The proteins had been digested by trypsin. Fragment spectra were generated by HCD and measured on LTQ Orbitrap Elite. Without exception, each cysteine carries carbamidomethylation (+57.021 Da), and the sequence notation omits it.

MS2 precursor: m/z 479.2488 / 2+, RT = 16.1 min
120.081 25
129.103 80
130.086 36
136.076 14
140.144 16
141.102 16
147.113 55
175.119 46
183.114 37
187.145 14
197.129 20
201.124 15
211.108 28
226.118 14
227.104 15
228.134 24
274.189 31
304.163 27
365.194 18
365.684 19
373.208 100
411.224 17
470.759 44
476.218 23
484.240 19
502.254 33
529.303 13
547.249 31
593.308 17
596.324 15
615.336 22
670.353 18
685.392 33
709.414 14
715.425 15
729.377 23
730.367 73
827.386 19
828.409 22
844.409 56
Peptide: LNDIEPEK - 99%
Mods: none
Calculated monoisotopic mass: 956.4815 Da
Error: +1.6 ppm
Matched intensity: 50%
Bonds covered: 6 of 7
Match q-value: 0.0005
Neutral mass: 956.483 Da
Peak assignments:
120.081 25 unassigned
129.103 80 y1-H2O
130.086 36 y1-NH3
136.076 14 unassigned
140.144 16 unassigned
141.102 16 unassigned
147.113 55 y1
175.119 46 unassigned
183.114 37 unassigned
187.145 14 unassigned
197.129 20 unassigned
201.124 15 unassigned
211.108 28 b2-NH3
226.118 14 unassigned
227.104 15 internal EP
228.134 24 b2
274.189 31 unassigned
304.163 27 unassigned
365.194 18 unassigned
365.684 19 y6++
373.208 100 y3
411.224 17 unassigned
470.759 44 unassigned
476.218 23 unassigned
484.240 19 y4-H2O
502.254 33 y4
529.303 13 unassigned
547.249 31 unassigned
593.308 17 unassigned
596.324 15 unassigned
615.336 22 y5
670.353 18 unassigned
685.392 33 unassigned
709.414 14 unassigned
715.425 15 unassigned
729.377 23 unassigned
730.367 73 y6
827.386 19 y7-NH3
828.409 22 unassigned
844.409 56 y7